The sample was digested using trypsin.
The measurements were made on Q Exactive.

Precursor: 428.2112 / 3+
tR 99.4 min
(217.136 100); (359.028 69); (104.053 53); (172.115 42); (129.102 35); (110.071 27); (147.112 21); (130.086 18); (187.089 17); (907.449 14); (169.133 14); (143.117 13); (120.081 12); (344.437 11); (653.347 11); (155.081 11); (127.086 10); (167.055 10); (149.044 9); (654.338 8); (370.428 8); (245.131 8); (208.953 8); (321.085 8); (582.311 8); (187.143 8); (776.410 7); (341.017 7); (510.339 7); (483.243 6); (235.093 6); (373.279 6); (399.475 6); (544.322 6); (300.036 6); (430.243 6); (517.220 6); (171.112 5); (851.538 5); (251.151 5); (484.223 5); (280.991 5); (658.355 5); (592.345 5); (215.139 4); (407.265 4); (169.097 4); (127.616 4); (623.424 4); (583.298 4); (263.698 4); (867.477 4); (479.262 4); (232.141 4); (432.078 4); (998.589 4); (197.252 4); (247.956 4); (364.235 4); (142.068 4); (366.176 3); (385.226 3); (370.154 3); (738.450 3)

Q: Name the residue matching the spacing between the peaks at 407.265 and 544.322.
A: The residue matching the gap of 137.057 is histidine (H), residue mass 137.059.

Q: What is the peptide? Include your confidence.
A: MIMMTMHFIK
Estimated probability: 99%

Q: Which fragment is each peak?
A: imm(M) at 104.05 | imm(H) at 110.07 | imm(F) at 120.08 | y1-H2O at 129.10 | y1-NH3 at 130.09 | y1 at 147.11 | a2 at 217.14 | b2 at 245.13 | internal TMH at 370.15 | y3 at 407.27 | internal TMHF at 517.22 | y4 at 544.32 | y6 at 776.41 | y7 at 907.45
Likely also present: KGPFIDLHLLK/3 at m/z 427.60, with y3 at 373.28 | b4 at 430.24 | y4 at 510.34 | y5 at 623.42 | b6 at 658.36 | y6 at 738.45